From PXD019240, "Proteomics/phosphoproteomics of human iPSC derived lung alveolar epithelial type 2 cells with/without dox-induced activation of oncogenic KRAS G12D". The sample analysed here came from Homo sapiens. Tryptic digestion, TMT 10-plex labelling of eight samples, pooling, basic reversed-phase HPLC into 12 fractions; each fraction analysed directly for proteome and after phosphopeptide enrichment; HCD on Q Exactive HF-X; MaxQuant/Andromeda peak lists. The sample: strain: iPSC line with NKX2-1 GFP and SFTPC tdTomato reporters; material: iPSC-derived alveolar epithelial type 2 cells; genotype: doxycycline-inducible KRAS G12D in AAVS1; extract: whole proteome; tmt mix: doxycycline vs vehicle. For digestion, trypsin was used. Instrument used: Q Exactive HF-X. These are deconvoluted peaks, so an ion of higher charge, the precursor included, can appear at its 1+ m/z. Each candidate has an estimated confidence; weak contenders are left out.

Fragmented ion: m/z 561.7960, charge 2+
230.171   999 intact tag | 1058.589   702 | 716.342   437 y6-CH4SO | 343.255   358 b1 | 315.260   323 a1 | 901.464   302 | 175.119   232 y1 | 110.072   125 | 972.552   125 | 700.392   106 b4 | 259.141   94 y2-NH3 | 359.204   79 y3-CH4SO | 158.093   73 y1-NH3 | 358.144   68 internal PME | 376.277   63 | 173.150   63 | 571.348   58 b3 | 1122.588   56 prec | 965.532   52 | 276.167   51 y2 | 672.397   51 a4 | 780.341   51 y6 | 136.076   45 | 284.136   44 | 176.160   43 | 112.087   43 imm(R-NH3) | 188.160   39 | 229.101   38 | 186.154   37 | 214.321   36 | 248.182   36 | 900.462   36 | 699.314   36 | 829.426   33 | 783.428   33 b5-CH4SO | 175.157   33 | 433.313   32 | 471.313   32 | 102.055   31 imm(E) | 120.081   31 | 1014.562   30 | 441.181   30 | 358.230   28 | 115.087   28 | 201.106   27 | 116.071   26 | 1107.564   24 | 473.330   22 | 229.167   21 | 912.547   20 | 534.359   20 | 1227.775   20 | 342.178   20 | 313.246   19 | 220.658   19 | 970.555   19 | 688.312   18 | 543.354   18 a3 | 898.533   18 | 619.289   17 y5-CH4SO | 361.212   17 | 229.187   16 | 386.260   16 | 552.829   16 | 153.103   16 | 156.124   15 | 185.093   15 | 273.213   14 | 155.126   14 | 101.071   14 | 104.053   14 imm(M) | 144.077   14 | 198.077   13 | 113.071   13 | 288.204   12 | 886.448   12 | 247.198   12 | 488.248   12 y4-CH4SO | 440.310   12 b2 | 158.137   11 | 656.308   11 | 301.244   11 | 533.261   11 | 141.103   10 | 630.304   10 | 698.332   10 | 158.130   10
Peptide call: (+229.16)-IPMEM(+15.99)TR [95%]
Molecular formula: C44[13C]4H84N11[15N]O14S2; Precursor error: -0.1 ppm; Intensity explained: 54%; Bonds covered: 6 of 6; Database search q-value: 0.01; Protein match: Large ribosomal subunit protein uL23m (MRPL23, Q16540); Taxon: Homo sapiens